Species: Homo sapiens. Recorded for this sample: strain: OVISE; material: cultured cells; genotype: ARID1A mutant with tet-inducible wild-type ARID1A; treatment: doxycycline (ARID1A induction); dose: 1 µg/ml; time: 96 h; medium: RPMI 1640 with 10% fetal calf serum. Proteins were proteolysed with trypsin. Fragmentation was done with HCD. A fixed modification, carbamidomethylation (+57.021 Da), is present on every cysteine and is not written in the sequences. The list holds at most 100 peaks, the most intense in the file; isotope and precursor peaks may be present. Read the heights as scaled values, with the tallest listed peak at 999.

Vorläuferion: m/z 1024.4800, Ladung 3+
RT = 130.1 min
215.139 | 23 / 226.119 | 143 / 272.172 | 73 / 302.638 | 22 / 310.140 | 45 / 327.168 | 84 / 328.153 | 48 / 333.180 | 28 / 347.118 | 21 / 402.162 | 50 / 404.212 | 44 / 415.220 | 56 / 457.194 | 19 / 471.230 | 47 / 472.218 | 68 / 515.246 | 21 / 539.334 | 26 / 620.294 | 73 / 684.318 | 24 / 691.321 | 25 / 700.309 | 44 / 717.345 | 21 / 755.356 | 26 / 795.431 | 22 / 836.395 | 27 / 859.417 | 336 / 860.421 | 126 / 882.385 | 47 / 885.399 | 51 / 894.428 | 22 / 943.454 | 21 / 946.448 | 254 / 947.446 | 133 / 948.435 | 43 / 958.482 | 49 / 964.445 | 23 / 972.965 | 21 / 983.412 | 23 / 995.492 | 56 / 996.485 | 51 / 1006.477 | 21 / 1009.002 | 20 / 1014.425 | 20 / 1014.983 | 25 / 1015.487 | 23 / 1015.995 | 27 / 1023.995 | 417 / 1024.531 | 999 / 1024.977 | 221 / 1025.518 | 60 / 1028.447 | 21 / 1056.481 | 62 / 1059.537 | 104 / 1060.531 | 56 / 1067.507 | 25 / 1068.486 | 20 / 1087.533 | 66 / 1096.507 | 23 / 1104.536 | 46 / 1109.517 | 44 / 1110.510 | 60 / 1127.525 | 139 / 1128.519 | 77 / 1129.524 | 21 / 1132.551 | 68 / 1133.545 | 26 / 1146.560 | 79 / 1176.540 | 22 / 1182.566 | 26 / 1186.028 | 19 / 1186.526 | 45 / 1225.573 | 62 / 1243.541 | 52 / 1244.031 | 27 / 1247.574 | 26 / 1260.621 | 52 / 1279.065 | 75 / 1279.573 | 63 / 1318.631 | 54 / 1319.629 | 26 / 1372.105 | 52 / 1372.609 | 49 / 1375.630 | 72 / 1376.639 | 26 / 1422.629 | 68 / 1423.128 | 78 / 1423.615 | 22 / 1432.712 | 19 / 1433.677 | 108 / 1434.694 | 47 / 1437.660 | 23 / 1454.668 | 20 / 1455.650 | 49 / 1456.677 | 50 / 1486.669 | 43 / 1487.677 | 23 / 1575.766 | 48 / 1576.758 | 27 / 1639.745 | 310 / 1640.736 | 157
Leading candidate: VEGSPTEEANLPTELQDNSLSPAASEAGEK picked at isotope +1 - toss-up, 60% / VEGSPTEEANLPTELQ[Deamidated]DNSLSPAASEAGEK - long shot, 30%
From protein: Lipopolysaccharide-responsive and beige-like anchor protein (LRBA, P50851)
Taxon: Homo sapiens
Measured neutral mass: 3070.418 Da (M+1 peak)
Interpreted peaks for the leading candidate: 859.417 [y9], 946.448 [y10], 1127.525 [b11], 947.446 [y10 isotope], 860.421 [y9 isotope], 1059.537 [y11], 327.168 [internal SPAA], 1146.560 [y12], 1128.519 [b11 isotope], 620.294 [y6], 1375.630 [y14], 1110.510 [b11-NH3], 1060.531 [y11 isotope], 1260.621 [y13], 328.153 [internal PTE], 882.385 [b9-H2O], 310.140 [internal PTE-H2O], 404.212 [y4], 700.309 [b7], 1109.517 [b11-H2O], 1486.669 [y15-NH3], 333.180 [y3], 1376.639 [y14 isotope], 691.321 [y7], 684.318 [internal PTELQD], 1487.677 [y15-NH3 isotope], 1437.660 [b14-NH3], 1129.524 [b11 2nd isotope], 515.246 [y5-H2O], 1014.425 [b10], 1454.668 [b14], 457.194 [internal PTEE]